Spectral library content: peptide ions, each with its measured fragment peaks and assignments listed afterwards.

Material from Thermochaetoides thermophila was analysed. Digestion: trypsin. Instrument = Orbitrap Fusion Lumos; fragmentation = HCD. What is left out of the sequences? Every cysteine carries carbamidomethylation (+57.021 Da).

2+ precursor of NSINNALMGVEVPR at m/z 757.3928
182.092 709
187.144 252
195.088 563
198.087 227
199.071 272
199.107 723
201.123 373
202.082 276 b2
206.337 165
207.113 210
209.078 183
211.143 358
215.139 409
216.099 199
227.102 999
244.165 234
248.159 215
249.125 226
252.109 244
254.103 175
260.196 355
272.172 386 y2
281.160 672
293.114 217
297.155 309 b3-H2O
302.027 181
310.176 328
315.166 213 b3
341.092 235
373.206 182
389.238 250
430.230 413
434.218 219
536.308 212
555.345 215
656.370 423 y6
680.335 271
713.356 289
772.380 237
774.211 202
780.529 206
781.372 221
787.411 527 y7
796.364 235
833.473 237
851.466 361
900.496 346 y8
955.522 465
959.574 251
1085.572 319 y10
1123.644 287
1162.636 580
1199.630 617 y11
1232.632 329
1253.605 262
1286.712 272
1375.752 358
Est. probability: 0.99

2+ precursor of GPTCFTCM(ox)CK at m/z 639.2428
211.108 199
233.496 229
238.118 231 b3-H2O
256.128 454 b3
262.085 289 int TC
387.636 288
442.641 236
454.177 278 y3
503.239 354
528.210 265
606.796 596
614.208 472 y4
651.263 326
652.973 241
679.007 257
709.139 234
715.256 999 y5
767.203 256
798.321 425 y6-CH4SO
857.727 268
862.325 799 y6
901.373 247
958.354 485 y7-CH4SO
1022.356 998 y7
1077.495 478
1123.403 733 y8
Est. probability: 0.99